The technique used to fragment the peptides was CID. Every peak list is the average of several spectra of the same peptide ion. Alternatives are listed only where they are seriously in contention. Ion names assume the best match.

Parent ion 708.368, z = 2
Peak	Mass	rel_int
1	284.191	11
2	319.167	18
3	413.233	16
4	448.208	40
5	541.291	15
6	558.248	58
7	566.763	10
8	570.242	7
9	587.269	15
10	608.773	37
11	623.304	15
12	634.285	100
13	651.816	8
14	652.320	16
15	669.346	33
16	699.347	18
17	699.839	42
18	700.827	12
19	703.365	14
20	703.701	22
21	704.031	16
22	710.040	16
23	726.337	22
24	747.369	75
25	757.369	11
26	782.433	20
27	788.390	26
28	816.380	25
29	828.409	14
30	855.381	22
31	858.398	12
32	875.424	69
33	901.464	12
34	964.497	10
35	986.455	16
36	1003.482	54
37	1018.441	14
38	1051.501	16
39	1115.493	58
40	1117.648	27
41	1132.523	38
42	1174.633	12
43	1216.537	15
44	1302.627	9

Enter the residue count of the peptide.
Its length is 12 residues.

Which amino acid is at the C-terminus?
The residue is arginine (R).

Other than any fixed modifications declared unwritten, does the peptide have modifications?
None.

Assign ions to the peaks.
319.167 (y3), 448.208 (y4), 634.285 (y5), 747.369 (y6), 875.424 (y7), 1003.482 (y8), 1132.523 (y9), 566.763 (y9++), 623.304 (y10++), 1302.627 (y11), 651.816 (y11++), 284.191 (b3), 413.233 (b4), 541.291 (b5), 669.346 (b6), 782.433 (b7), 858.398 (y7-NH3), 986.455 (y8-NH3), 1115.493 (y9-NH3), 558.248 (y9-NH3++), 652.320 (b6-NH3), 699.347 (parent-H2O++), 699.839 (parent-NH3++)

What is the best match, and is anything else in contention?
LGIEQQLWEGSR
Match confidence: confident, 99%

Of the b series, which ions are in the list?
b3, b4, b5, b6 and b7.

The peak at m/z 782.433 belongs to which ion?
m/z 782.433 = b7; the first 7 residues (LGIEQQL), charge 1+.